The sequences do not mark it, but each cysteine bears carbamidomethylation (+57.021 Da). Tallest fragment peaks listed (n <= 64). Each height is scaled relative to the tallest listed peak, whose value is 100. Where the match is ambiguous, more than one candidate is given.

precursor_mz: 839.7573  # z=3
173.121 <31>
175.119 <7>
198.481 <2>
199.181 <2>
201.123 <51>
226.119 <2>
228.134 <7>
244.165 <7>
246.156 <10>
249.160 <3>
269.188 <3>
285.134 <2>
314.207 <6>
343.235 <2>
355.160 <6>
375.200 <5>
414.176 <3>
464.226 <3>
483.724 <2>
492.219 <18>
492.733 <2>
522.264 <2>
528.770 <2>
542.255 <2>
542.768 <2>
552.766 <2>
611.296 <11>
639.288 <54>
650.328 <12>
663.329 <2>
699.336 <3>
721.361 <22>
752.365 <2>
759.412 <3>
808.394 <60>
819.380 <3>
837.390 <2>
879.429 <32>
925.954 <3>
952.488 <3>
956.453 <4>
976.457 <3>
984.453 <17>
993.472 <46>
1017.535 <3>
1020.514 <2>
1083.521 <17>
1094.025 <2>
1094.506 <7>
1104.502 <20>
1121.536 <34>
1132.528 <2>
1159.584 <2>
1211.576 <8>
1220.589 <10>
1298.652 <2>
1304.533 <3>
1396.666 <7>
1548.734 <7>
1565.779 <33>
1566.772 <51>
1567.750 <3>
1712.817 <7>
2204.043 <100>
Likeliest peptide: SLIPGAEHFPTFVQNASAQFEAR, probability 99%
Mods: none
Elemental formula: C114H169N31O34
Precursor error: +2.1 ppm
Share of listed intensity explained: 79%
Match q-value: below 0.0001
Protein match: Phosphoribosylformylglycinamidine synthase (SMACR_03769, A0A8S8ZIR4)
Residues: 1200-1222
Organism: Sordaria macrospora
Measured neutral mass: 2516.250 Da
Order taken from the database: S1-L2, P4-H8, P10-F12
Marked peaks:
175.119  y1
246.156  y2
375.200  y3
522.264  y4
650.328  y5
721.361  y6
808.394  y7
879.429  y8
993.472  y9
1121.536  y10
1220.589  y11
1565.779  y14
1712.817  y15
2204.043  y20
201.123  b2
314.207  b3
952.488  b9
976.457  y9-NH3
1104.502  y10-NH3
1548.734  y14-NH3
1094.025  y20-NH3²⁺
925.954  b18-NH3²⁺
226.119  int PGA
228.134  int VQ
285.134  int HF
355.160  int PGAE
414.176  int EHF
492.219  int PGAEH
639.288  int PGAEHF
1566.772  y14 M+1

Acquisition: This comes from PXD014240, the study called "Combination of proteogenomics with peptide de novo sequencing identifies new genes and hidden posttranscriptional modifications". Organism: Sordaria macrospora. Recorded for this sample: strain: R19027 (wild type); genotype: wild type; genome: PRJNA391581; material: mycelium; time: 7 days; medium: BMM liquid medium; method: trypsin digestion, pH 8. Proteins were proteolysed with trypsin.